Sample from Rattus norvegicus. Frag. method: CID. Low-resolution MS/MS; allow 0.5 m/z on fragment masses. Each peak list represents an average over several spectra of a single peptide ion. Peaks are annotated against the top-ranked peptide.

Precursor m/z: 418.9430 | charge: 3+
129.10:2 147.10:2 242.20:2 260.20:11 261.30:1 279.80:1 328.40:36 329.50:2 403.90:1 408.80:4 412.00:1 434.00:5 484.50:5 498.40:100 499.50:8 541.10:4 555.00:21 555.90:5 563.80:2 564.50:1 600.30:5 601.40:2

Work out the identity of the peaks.
ion	m/z
y1 +K	147.10
y2 +L	260.20
y5 +IKV	600.30
y10++	563.80
b6++	328.40
b9++ +IKV	498.40
y2-H2O	242.20
b10++ or y10-H2O++	555.00
y5 M+1	601.40

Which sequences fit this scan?
KQIDVAIKVLK (firm)

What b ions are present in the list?
b6 and b9.

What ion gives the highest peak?
The peak at m/z 498.40 is b9++: the first 9 residues (KQIDVAIKV), charge 2+.